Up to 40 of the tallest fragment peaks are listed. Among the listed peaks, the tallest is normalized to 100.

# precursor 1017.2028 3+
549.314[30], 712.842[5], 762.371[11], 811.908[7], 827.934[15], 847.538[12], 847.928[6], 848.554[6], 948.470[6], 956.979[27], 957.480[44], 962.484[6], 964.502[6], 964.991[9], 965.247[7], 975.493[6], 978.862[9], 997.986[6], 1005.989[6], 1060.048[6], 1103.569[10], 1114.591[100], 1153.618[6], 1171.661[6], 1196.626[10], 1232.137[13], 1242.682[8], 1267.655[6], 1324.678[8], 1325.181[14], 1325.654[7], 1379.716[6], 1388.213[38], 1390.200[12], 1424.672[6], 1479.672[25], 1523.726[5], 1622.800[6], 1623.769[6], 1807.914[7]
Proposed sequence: NYLNSDLFN(+0.98)KDVVVALKPFLEAAPDVR as its M+1 isotope
How sure: about even
Matched peaks: 1114.591 (y10); 1242.682 (y11); 1171.661 (y21(2+)); 978.862 (y26(3+)); 1424.672 (b12); 712.842 (b12(2+)); 1523.726 (b13); 762.371 (b13(2+)); 1622.800 (b14); 811.908 (b14(2+)); 1388.213 (b25(2+)); 1379.716 (b25-NH3(2+))

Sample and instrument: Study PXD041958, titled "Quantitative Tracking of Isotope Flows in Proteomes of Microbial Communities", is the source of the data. Chemoautotrophic acid mine drainage biofilms grown in laboratory bioreactors with (15NH4)2SO4 as nitrogen source; whole-cell protein extract digested and analysed by LC-MS/MS on an LTQ Orbitrap Velos with Orbitrap MS2. The sample: organism: acid mine drainage microbial community; material: biofilm; time: time point 0; setting: laboratory bioreactor, 40 °C, aerobic. Proteolytic enzyme: trypsin. For these measurements the instrument was LTQ Orbitrap Velos and fragmentation was done by CID.